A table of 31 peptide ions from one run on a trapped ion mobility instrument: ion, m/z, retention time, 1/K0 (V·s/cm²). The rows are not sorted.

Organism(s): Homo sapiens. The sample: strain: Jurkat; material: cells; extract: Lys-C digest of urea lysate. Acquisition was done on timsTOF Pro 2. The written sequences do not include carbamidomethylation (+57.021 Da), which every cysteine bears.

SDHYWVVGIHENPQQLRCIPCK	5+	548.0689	30.8	0.836
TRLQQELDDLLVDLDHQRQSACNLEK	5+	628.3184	43.6	0.831
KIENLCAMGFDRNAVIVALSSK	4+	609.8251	38.9	0.855
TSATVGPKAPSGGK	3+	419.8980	14.5	0.749
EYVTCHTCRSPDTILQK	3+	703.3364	23.0	0.859
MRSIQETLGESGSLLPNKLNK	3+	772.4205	33.3	0.997
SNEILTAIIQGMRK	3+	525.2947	42.7	0.788
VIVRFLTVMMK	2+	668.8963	39.4	0.990
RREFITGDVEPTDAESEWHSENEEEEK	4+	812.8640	27.6	0.996
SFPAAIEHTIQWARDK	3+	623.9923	36.3	0.865
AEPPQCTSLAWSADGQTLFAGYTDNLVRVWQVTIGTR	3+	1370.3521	56.1	1.175
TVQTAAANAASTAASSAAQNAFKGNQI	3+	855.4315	36.6	1.044
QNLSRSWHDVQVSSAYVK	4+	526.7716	27.6	0.856
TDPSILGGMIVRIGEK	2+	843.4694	40.3	1.129
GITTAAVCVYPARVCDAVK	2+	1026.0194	31.7	1.186
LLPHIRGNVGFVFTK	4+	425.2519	33.5	0.761
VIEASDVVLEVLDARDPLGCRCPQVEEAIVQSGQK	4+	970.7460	45.8	0.958
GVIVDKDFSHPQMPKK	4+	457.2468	23.7	0.763
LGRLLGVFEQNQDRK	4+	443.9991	29.8	0.757
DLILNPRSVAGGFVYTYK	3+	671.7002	40.9	0.924
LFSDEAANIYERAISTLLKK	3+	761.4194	48.3	0.975
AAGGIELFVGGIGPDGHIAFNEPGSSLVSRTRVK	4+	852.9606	40.0	0.969
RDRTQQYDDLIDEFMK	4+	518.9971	38.9	0.797
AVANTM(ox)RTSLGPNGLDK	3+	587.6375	21.9	0.799
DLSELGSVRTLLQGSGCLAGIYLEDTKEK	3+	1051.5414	48.2	1.246
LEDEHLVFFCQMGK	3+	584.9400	36.8	0.758
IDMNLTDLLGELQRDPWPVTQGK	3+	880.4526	52.0	0.965
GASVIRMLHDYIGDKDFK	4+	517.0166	36.7	0.773
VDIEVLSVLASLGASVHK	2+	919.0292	51.1	1.202
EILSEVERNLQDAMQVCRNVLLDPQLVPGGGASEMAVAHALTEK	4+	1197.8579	51.5	1.265
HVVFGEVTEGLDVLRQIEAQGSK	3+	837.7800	44.7	1.041